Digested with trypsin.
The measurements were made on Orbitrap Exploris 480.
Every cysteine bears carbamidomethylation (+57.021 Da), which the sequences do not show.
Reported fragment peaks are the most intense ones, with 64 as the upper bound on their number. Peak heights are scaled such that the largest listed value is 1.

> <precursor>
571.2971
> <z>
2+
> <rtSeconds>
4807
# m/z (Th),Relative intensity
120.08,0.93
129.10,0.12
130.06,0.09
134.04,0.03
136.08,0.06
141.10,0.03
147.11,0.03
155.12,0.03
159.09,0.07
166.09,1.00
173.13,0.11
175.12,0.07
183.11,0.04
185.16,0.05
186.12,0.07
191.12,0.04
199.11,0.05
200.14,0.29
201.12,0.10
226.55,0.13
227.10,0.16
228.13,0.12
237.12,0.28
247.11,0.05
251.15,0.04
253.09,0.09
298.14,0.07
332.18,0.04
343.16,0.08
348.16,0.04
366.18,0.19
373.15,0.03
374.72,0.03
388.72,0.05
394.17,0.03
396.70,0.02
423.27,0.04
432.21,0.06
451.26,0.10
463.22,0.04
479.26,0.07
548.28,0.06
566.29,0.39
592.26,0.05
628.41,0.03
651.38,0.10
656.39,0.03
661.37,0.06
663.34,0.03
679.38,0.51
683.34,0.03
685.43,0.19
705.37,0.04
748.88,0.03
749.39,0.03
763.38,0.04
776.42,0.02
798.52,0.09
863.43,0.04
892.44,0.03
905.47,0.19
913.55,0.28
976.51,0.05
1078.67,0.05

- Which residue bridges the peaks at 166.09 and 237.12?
  The residue matching the gap of 71.03 is alanine (A), residue mass 71.04.

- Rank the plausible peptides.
  SILHDLPEAF (almost certain)

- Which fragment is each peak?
  120.08 (imm. F), 166.09 (y1), 173.13 (a2), 183.11 (b2-H2O), 199.11 (int PE-CO), 201.12 (b2), 227.10 (int PE), 237.12 (y2), 251.15 (int LH), 253.09 (int HD), 298.14 (int PEA), 366.18 (int LHD), 388.72 (b7++), 423.27 (a4), 451.26 (b4), 463.22 (y4), 479.26 (int ILHD), 548.28 (b5-H2O), 566.29 (b5), 651.38 (a6), 661.37 (b6-H2O), 679.38 (b6), 905.47 (b8), 976.51 (b9)

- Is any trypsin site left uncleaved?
  There are none.

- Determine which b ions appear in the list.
  b2, b4, b5, b6, b7, b8 and b9.